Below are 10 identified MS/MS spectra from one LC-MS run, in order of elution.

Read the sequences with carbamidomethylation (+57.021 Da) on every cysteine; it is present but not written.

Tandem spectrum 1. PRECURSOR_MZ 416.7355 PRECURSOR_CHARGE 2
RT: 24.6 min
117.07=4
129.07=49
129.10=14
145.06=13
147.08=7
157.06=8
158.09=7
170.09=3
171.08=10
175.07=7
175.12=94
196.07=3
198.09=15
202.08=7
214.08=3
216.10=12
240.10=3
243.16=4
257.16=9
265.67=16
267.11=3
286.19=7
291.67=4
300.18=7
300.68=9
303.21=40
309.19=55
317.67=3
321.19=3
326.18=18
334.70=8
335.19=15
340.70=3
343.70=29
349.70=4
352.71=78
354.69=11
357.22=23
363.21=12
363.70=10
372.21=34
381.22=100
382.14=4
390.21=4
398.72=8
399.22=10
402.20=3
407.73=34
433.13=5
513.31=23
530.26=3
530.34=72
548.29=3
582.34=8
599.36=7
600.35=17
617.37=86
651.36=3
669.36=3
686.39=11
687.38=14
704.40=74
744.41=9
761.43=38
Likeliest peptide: AGSSNLKR - 0.99
Monoisotopic mass: 831.4563 Da
Bond coverage: 6 of 7
From protein: Aldehyde dehydrogenase, mitochondrial (ALDH2, P05091)
Peaks accounted for:
381.22: y7^2
175.12: y1
617.37: y5
352.71: y6^2
704.40: y6
530.34: y4
309.19: y5^2
129.07: b2
303.21: y2
761.43: y7
407.73: p-H2O^2
372.21: y7-H2O^2
343.70: y6-H2O^2
513.31: y4-NH3
600.35: y5-NH3
265.67: y4^2
198.09: b3-H2O
687.38: y6-NH3
145.06: internal-GS
216.10: b3
686.39: y6-H2O
257.16: y4-NH3^2
300.68: y5-NH3^2
744.41: y7-NH3
157.06: internal-SS-H2O
175.07: internal-SS
286.19: y2-NH3
147.08: internal-SS-CO
300.18: y5-H2O^2
599.36: y5-H2O
158.09: y1-NH3
202.08: internal-SN
117.07: internal-GS-CO
402.20: internal-SSNL

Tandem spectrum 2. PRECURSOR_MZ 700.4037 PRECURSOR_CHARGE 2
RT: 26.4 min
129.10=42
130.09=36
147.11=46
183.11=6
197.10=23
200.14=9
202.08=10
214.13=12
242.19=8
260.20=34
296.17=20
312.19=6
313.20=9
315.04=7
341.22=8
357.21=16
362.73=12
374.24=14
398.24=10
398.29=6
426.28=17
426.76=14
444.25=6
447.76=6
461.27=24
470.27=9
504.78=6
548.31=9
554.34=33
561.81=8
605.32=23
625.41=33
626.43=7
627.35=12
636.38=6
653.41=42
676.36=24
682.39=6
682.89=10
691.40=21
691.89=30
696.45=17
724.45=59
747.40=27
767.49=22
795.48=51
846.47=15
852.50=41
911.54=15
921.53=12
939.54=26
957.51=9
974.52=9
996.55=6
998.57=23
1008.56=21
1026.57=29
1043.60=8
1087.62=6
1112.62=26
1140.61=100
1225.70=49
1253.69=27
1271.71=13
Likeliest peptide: GRVIQVAAGSSNLK - 0.99
Monoisotopic mass: 1398.7943 Da
Bond coverage: 12 of 13
From protein: Aldehyde dehydrogenase, mitochondrial (ALDH2, P05091)
Peaks accounted for:
1140.61: b12
724.45: b7
795.48: b8
1225.70: a13
147.11: y1
129.10: y1-H2O
653.41: b6
852.50: b9
130.09: y1-NH3
260.20: y2
625.41: a6
554.34: b5
691.89: p-NH3^2
1026.57: b11
1253.69: b13
747.40: y8
939.54: b10
1112.62: a12
676.36: y7
461.27: y4
605.32: y6
998.57: a11
197.10: b2-NH3
767.49: a8
1008.56: b11-H2O
691.40: p-H2O^2
296.17: b3-NH3
696.45: a7
426.28: b4
357.21: y3-NH3
911.54: a10
846.47: y9
426.76: b9^2
374.24: y3
214.13: b2
627.35: b13^2
362.73: b7^2
921.53: b10-H2O
398.24: b8^2
202.08: internal-SN
470.27: b10^2
974.52: y10
313.20: b3
548.31: y5
242.19: y2-H2O
561.81: b12-H2O^2
341.22: internal-VIQ
444.25: y4-NH3
1087.62: y11
504.78: b11-H2O^2
636.38: b6-NH3
398.29: a4

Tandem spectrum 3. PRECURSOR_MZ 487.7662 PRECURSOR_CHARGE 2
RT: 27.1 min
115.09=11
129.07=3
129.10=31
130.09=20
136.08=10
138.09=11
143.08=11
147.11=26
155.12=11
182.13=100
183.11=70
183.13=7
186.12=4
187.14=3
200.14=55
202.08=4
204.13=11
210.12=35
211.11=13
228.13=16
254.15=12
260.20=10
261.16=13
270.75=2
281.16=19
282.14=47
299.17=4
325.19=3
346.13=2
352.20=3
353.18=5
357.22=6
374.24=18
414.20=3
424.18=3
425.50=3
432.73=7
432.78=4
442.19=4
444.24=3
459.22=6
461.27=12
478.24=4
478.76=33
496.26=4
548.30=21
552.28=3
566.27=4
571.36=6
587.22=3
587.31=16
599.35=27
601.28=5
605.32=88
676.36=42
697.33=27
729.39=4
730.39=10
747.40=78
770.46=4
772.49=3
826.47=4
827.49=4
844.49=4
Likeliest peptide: QVAAGSSNLK - 0.99
Monoisotopic mass: 973.5193 Da
Bond coverage: 8 of 9
From protein: Aldehyde dehydrogenase, mitochondrial (ALDH2, P05091)
Peaks accounted for:
605.32: y6
747.40: y8
200.14: a2
282.14: b3-NH3
676.36: y7
210.12: b2-H2O
478.76: p-H2O^2
129.10: y1-H2O
697.33: b8-H2O
147.11: y1
548.30: y5
130.09: y1-NH3
281.16: b3-H2O
374.24: y3
228.13: b2
587.31: y6-H2O
211.11: b2-NH3
461.27: y4
115.09: internal-AA-CO
143.08: internal-AA
260.20: y2
357.22: y3-NH3
353.18: b4-NH3
729.39: y8-H2O
299.17: b3
202.08: internal-SN
444.24: y4-NH3
352.20: b4-H2O
129.07: internal-AG
346.13: internal-GSSN

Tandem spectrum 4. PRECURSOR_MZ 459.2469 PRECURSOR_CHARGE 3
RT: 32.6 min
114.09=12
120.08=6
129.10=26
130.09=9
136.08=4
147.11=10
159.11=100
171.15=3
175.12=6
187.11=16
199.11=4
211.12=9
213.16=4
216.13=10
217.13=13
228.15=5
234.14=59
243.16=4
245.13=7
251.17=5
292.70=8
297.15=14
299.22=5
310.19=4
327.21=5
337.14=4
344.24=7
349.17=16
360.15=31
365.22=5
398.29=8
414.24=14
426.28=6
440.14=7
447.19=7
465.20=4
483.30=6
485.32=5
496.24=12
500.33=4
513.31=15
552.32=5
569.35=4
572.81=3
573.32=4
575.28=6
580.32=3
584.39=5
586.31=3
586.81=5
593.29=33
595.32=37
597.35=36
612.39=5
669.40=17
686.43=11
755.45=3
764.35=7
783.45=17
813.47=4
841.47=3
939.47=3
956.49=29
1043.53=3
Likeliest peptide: [Acetyl]-KSRVVGNPFDSK - 0.95
Monoisotopic mass: 1374.7256 Da
Bond coverage: 9 of 11
From protein: Aldehyde dehydrogenase, mitochondrial (ALDH2, P05091)
Peaks accounted for:
234.14: y2
593.29: y5
360.15: internal-PFD
129.10: y1-H2O
783.45: b7
669.40: b6
349.17: y3
513.31: b4
297.15: y5^2
414.24: b3
496.24: y4
216.13: y2-H2O
147.11: y1
130.09: y1-NH3
447.19: internal-PFDS
764.35: y7
575.28: y5-H2O
120.08: immonium F
612.39: b5
584.39: a5
485.32: a4
755.45: a7

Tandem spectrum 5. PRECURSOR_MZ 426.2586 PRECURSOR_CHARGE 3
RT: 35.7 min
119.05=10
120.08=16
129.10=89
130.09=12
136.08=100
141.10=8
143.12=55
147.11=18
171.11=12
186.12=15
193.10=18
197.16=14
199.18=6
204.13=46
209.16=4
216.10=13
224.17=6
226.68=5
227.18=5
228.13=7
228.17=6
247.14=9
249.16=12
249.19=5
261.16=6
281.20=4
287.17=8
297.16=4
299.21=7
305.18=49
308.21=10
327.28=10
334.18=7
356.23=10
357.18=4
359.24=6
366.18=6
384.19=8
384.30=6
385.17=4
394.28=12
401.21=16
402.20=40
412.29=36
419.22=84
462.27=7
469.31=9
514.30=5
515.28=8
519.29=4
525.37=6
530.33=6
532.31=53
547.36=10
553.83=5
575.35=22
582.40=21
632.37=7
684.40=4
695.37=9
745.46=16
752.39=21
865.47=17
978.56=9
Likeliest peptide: [Acetyl]-KKILGYINTGK - 0.99
Monoisotopic mass: 1275.7551 Da
Bond coverage: 10 of 10
From protein: Aldehyde dehydrogenase, mitochondrial (ALDH2, P05091)
Peaks accounted for:
136.08: immonium Y
129.10: y1-H2O
419.22: y4
143.12: a1
532.31: y5
305.18: y3
204.13: y2
402.20: y4-NH3
412.29: b3
582.40: b5
752.39: y7
147.11: y1
865.47: y8
401.21: y4-H2O
745.46: b6
186.12: y2-H2O
216.10: internal-NT
171.11: b1
394.28: b3-H2O
130.09: y1-NH3
695.37: y6
978.56: y9
515.28: y5-NH3
287.17: y3-H2O
141.10: b2-H2O^2
334.18: internal-LGY
228.13: internal-IN
299.21: b2
199.18: internal-IL-CO
525.37: b4
384.30: a3
514.30: y5-H2O
227.18: internal-IL
553.83: y10^2
281.20: b2-H2O

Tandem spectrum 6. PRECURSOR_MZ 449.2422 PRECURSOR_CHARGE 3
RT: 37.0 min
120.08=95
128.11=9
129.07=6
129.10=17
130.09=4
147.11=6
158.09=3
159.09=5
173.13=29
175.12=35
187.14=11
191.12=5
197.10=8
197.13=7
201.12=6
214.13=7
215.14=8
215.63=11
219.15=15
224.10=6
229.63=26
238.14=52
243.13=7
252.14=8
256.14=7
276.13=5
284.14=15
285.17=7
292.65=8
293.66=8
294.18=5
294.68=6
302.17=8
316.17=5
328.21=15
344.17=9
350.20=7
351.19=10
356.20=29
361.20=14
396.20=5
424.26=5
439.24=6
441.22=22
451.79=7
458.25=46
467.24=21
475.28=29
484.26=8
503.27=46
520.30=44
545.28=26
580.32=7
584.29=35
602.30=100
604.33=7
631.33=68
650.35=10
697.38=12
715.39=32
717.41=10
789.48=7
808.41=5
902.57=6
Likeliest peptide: RQAFQIGSPWR - 0.99
Monoisotopic mass: 1344.7051 Da
Bond coverage: 9 of 10
From protein: Aldehyde dehydrogenase 1A1 (ALDH1A1, P00352)
Peaks accounted for:
602.30: y5
120.08: immonium F
631.33: b5
458.25: y3
503.27: b4
584.29: y5-H2O
175.12: y1
715.39: y6
475.28: a4
356.20: b3
229.63: y3^2
545.28: y4
441.22: y3-NH3
284.14: internal-PW
328.21: a3
361.20: y2
697.38: y6-H2O
344.17: y2-NH3
292.65: y5-H2O^2
252.14: b4^2
484.26: b9-H2O^2
256.14: internal-PW-CO
285.17: b2
243.13: b4-H2O^2
276.13: internal-FQ
316.17: b5^2
159.09: immonium W
158.09: y1-NH3

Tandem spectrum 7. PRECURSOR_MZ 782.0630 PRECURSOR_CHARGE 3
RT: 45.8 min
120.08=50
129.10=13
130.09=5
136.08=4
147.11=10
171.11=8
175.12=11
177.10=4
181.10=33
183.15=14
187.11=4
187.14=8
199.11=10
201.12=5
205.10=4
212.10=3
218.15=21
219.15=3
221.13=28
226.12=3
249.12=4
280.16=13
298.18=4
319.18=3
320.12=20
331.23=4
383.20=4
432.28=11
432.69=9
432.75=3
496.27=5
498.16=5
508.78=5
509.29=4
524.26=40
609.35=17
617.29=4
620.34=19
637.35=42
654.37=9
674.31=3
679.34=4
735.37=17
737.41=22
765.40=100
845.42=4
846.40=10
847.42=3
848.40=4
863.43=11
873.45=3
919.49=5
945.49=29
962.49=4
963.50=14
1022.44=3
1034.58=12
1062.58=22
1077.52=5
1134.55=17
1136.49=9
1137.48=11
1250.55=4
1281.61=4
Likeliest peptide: RGYFIQPTVFGDVQDGMTIAK as its M+1 isotope - 0.90
Monoisotopic mass: 2342.1729 Da
Bond coverage: 15 of 20
From protein: Aldehyde dehydrogenase, mitochondrial (ALDH2, P05091)
Peaks accounted for:
765.40: b6
120.08: immonium F
637.35: b5
524.26: b4
181.10: internal-PT-H2O
945.49: b8-H2O
737.41: a6
1062.58: b9
218.15: y2
320.12: internal-FGD
620.34: y6
1134.55: y11
735.37: y7
609.35: a5
963.50: b8
129.10: y1-H2O
280.16: internal-PTV-H2O
1034.58: a9
432.28: y4
863.43: y8
846.40: y8-NH3
199.11: internal-PT
147.11: y1
171.11: internal-PT-CO
1077.52: y10
130.09: y1-NH3
496.27: a4
201.12: y2-NH3
177.10: internal-FG-CO
845.42: b7-NH3
1281.61: y12
205.10: internal-FG
617.29: internal-PTVFGD
962.49: y9
331.23: y3
136.08: immonium Y
298.18: internal-PTV
383.20: b6^2
226.12: internal-QP
319.18: b5^2

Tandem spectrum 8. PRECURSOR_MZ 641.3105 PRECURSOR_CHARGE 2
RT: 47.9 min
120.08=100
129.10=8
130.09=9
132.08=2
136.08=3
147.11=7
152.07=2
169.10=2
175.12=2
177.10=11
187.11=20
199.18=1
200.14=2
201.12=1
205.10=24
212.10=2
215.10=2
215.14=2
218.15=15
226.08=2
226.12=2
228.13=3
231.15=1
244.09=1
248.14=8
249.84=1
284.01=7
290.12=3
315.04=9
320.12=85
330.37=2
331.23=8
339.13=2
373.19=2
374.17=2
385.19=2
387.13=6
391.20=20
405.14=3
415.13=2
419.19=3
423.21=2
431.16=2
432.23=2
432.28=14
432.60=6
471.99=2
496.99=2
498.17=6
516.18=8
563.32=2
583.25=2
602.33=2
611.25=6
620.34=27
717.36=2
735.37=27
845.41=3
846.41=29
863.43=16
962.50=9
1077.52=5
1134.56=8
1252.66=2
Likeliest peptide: FGDVQDGMTIAK - 0.99
Monoisotopic mass: 1280.6071 Da
Bond coverage: 11 of 11
From protein: Aldehyde dehydrogenase, mitochondrial (ALDH2, P05091)
Peaks accounted for:
120.08: immonium F
320.12: b3
846.41: y8-NH3
735.37: y7
620.34: y6
205.10: b2
187.11: internal-DV-CO
391.20: a4
863.43: y8
218.15: y2
432.28: y4
177.10: a2
962.50: y9
130.09: y1-NH3
129.10: y1-H2O
331.23: y3
1134.56: y11
147.11: y1
1077.52: y10
405.14: internal-DGMT
419.19: b4
228.13: internal-VQ
845.41: y8-H2O
290.12: internal-GMT
200.14: y2-H2O
563.32: y5
215.10: internal-DV
423.21: y8-H2O^2
717.36: y7-H2O
215.14: internal-TI
602.33: y6-H2O
201.12: y2-NH3
244.09: internal-QD

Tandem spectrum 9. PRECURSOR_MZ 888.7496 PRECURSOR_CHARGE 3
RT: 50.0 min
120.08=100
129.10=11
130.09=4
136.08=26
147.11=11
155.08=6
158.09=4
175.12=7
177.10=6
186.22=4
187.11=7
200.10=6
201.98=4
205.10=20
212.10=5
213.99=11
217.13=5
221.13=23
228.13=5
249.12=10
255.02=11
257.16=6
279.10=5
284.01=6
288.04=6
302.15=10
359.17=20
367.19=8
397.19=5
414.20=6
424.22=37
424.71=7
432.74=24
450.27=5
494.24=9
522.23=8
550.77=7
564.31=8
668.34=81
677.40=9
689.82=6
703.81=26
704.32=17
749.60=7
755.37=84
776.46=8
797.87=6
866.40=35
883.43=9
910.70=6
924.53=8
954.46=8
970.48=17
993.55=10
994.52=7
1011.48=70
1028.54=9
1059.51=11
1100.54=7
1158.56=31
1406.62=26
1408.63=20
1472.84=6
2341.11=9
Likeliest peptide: LQAGTVWVNCYDVFGAQSPFGGYK - 0.90
Monoisotopic mass: 2663.2479 Da
Bond coverage: 9 of 23
From protein: Aldehyde dehydrogenase, mitochondrial (ALDH2, P05091)
Peaks accounted for:
120.08: immonium F
755.37: y7
668.34: y6
1011.48: y10
424.22: y4
866.40: y8-NH3
1158.56: y11
136.08: immonium Y
359.17: internal-PFGG
205.10: internal-FG
129.10: y1-H2O
147.11: y1
302.15: internal-PFG
883.43: y8
367.19: y3
954.46: y9
522.23: internal-PFGGY
200.10: internal-QA
177.10: internal-FG-CO
130.09: y1-NH3

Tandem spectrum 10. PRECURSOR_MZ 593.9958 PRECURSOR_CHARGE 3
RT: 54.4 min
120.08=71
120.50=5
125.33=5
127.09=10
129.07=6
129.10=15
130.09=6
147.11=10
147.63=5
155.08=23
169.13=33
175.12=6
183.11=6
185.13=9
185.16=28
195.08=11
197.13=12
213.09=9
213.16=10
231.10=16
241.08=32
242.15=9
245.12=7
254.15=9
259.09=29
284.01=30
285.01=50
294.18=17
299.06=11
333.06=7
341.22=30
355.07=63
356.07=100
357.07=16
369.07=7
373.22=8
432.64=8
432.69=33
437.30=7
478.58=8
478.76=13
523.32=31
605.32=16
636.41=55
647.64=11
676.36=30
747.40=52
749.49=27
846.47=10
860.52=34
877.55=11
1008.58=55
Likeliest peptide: EEIFGPVMQILKFKT - 0.90
Monoisotopic mass: 1778.9641 Da
Bond coverage: 6 of 14
From protein: Aldehyde dehydrogenase, mitochondrial (ALDH2, P05091)
Peaks accounted for:
120.08: immonium F
1008.58: y8
636.41: y5
860.52: y7-NH3
241.08: b2-H2O
523.32: y4
259.09: b2
749.49: y6
231.10: a2
877.55: y7
254.15: internal-GPV

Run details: In terms of species, the sample is from Homo sapiens. Fragmentation technique: HCD.